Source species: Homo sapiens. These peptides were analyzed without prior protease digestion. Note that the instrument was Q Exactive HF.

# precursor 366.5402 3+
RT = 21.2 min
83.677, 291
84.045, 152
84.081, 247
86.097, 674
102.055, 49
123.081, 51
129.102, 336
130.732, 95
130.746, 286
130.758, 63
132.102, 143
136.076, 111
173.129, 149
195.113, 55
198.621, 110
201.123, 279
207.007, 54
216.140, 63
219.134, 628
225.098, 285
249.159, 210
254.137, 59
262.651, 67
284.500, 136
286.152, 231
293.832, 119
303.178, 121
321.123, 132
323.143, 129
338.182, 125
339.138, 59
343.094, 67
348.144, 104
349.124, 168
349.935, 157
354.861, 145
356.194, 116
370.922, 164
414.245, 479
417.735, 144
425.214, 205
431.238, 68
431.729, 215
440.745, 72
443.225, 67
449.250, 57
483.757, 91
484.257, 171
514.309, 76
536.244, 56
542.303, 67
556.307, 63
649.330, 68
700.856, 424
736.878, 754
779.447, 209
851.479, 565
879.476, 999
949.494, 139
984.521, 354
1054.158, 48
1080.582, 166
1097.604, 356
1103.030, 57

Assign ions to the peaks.
132.102: y1 +L, 219.134: y2 +S, 356.194: y3 +H, 443.225: y4 +S, 556.307: y5 +L, 286.152: b2 +RE, 414.245: b3 +K, 542.303: b4 +Q, 879.476: b7 +LSH, 483.757: b8++ +S, 201.123: y2-H2O, 338.182: y3-H2O, 425.214: y4-H2O, 198.621: b3-H2O++, 262.651: b4-H2O++, 431.238: b7-H2O++, 431.729: b7-NH3++, 949.494: b8-NH3, 514.309: a4, 851.479: a7, 1097.604: precursor, 84.045: immonium E-H2O, 84.081: immonium K-NH3, 86.097: immonium L/I, 102.055: immonium E

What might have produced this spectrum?
REKQLSHSL
Assignment confidence: 0.99

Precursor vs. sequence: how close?
theoretical_mz=366.5402; error=-0.1 ppm.

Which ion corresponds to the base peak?
That peak, m/z 879.476, is b7: the first 7 residues (REKQLSH), charge 1+.

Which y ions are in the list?
y1, y2, y3, y4 and y5.

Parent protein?
Protein BEX1 (BEX1, Q9HBH7), residues 97 to 105 (other genes whose proteins hold it: 1).